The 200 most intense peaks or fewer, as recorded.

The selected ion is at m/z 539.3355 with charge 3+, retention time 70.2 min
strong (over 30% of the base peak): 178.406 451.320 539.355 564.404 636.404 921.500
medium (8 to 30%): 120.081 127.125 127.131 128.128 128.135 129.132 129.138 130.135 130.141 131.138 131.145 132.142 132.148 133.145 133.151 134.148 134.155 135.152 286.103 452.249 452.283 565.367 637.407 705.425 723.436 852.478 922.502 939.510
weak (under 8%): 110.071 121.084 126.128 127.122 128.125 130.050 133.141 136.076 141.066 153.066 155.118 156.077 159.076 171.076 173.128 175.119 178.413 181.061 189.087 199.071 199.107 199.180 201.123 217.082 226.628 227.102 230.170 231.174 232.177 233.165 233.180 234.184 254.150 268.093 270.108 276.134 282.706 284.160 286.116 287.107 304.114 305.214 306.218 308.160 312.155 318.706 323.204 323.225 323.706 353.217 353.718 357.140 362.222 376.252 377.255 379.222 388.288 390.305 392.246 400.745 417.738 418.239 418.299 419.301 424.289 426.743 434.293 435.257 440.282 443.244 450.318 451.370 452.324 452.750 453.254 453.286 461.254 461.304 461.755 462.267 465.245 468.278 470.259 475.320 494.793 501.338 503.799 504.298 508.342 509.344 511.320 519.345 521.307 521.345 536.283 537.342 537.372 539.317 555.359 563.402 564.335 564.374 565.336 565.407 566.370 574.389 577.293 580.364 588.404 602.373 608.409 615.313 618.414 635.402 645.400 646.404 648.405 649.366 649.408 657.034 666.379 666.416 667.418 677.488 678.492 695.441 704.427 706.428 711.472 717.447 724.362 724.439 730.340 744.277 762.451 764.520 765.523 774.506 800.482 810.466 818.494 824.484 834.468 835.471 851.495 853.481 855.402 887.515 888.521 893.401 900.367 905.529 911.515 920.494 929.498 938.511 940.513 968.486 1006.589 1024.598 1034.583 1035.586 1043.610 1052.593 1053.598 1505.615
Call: [+304.2071]-FLASESLIK[+304.2071]
Match probability: 0.99
Formula: C63[13C]14H128N12[15N]4O20 | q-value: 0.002 | Protein match: Large ribosomal subunit protein uL1 (RPL10A, P62906) | Taxon: Homo sapiens | Termini: one end was not made by the enzyme | Order not shown by the fragments: none
Ion assignments: y_1 (451.320), y_2 (564.404), b_3 (636.404), b_6-H2O (921.500), b_2 (565.367), b_6 (939.510), b_1 (452.283), b_4 (723.436), internal SES-H2O (286.103), b_4-H2O (705.425), b_5 (852.478), reporter (128.135), reporter (132.148), reporter (133.151), reporter (129.132), reporter (131.145), reporter (132.142), reporter (128.128), reporter (131.138), reporter (127.125), reporter (134.148), reporter (130.141), reporter (133.145), reporter (129.138), reporter (130.135), reporter (135.152), reporter (127.131), reporter (134.155), immonium F (120.081), b_6-H2O M+1 (922.502), b_3 M+1 (637.407), reporter (126.128), intact tag (305.214), y_2 M+1 (565.407), internal SE-H2O (199.071), y_4 (764.520), y_3 (677.488), internal SL-CO (173.128), b_7-H2O (1034.583), b_6 M+1 (940.513), internal SE (217.082), b_2 M+1 (566.370), b_5 M+1 (853.481), b_4 M+1 (724.439), b_7 (1052.593), a_6 (911.515), b_4-H2O M+1 (706.428), y_2^2 (282.706), b_5-H2O (834.468), a_7 (1024.598), a_1 (424.289), a_5 (824.484), a_2 (537.372), internal SES (304.114), a_3 (608.409), a_4 (695.441), internal SE-CO (189.087), internal SL (201.123), b_7-H2O M+1 (1035.586), b_7 M+1 (1053.598), y_3 M+1 (678.492), internal AS (159.076), y_4 M+1 (765.523), intact tag M+1 (306.218), internal SES-H2O M+1 (287.107), internal AS-H2O (141.066), y_1-NH3 (434.293), immonium F M+1 (121.084), b_5-H2O M+1 (835.471), reporter (133.141), reporter (127.122), reporter (128.125)

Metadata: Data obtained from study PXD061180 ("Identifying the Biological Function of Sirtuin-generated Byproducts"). This one is from Homo sapiens. The sample: strain: HCT116; material: cell lysate; extract: soluble fraction after 48-58 °C heat gradient; multiplexed treatments: water control, O-acetyl-ADP-ribose, ADP-ribose, nicotinamide, NAD, AMP (1 mM each). Protease: trypsin. MS2 spectra: HCD, acquired on Orbitrap Fusion Lumos.